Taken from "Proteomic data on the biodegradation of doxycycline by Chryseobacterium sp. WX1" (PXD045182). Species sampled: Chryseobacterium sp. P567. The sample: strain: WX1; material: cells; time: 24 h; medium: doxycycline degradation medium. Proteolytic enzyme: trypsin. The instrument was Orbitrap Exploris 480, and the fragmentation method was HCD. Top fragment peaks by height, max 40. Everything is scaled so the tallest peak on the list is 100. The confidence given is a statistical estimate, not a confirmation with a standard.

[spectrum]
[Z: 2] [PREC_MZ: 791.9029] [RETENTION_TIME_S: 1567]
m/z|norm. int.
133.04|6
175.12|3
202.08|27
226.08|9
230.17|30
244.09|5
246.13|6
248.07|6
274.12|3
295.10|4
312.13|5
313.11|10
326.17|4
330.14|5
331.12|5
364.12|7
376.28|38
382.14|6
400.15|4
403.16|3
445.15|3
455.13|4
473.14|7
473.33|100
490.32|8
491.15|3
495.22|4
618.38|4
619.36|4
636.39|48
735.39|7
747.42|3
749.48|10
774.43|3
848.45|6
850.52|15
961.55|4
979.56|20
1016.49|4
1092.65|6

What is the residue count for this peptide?
11 residues long.

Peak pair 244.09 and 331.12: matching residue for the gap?
The gap is 87.03, which matches serine (S), residue mass 87.03.

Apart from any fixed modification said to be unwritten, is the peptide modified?
Yes, report carbamidomethylation on C4 and a TMT 6/10/11-plex tag on K11.

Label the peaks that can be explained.
* 133.04 = immonium C(cam)
* 226.08 = b2-18
* 230.17 = cleaved tag
* 244.09 = b2
* 246.13 = internal C(+57.02)I-28
* 248.07 = internal SC(+57.02)
* 274.12 = internal C(+57.02)I
* 313.11 = b3-18
* 331.12 = b3
* 376.28 = y1
* 403.16 = internal C(+57.02)IE
* 473.14 = b4-18
* 473.33 = y2
* 491.15 = b4
* 618.38 = y3-18
* 619.36 = y3-17
* 636.39 = y3
* 749.48 = y4
* 850.52 = y5
* 961.55 = y6-18
* 979.56 = y6
* 1092.65 = y7

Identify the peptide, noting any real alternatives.
1. ENSC(+57.02)IETIYPK(+229.16) (prob. 99%)